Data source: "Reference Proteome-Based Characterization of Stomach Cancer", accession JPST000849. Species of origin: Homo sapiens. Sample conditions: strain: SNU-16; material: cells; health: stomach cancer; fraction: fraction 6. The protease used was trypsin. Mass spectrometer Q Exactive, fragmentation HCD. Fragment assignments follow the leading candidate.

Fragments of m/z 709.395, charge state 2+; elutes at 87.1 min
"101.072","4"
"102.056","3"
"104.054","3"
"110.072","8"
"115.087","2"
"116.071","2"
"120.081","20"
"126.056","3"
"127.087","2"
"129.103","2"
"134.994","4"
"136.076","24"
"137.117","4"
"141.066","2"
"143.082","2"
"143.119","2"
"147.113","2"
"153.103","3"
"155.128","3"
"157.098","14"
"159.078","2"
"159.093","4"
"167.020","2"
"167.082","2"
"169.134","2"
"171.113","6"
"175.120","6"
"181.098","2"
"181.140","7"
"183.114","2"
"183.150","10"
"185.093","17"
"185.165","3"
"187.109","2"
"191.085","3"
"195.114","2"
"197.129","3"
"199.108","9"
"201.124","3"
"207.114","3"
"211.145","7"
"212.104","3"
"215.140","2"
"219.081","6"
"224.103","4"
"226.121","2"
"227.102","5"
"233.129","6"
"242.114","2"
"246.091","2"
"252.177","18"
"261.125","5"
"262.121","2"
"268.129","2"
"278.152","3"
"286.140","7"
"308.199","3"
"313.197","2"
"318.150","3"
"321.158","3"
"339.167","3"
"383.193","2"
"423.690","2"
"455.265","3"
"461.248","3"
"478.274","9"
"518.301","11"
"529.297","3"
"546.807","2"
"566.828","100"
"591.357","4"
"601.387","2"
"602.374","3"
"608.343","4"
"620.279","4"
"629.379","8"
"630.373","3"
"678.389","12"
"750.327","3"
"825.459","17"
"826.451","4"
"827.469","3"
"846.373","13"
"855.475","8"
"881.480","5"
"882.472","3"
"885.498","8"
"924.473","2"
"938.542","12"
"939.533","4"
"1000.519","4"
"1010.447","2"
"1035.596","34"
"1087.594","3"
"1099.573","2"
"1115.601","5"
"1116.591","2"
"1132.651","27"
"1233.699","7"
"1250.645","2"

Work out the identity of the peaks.
181.140 y1 +R(+6) | 252.177 y2 +A | 478.274 y4 +PE | 591.357 y5 +L | 678.389 y6 +S | 825.459 y7 +F | 938.542 y8 +L | 1035.596 y9 +P | 518.301 y9++ | 1132.651 y10 +P | 566.828 y10++ | 1233.699 y11 +T | 185.093 b2 +SP | 286.140 b3 +T | 383.193 b4 +P | 461.248 y4-NH3 | 608.343 y11-H2O++ | 167.082 b2-H2O | 268.129 b3-H2O | 157.098 a2 | 171.113 PT-CO internal | 181.098 PT-H2O internal | 183.114 SL-H2O internal | 183.150 PL-CO internal | 195.114 PP internal | 199.108 PT internal | 201.124 SL internal | 211.145 PL internal | 227.102 PE internal | 308.199 PPL internal | 455.265 PPLF internal | 102.056 imm(E) | 120.081 imm(F)

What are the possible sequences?
SPTPPLFSLPEAR(+6) (0.99)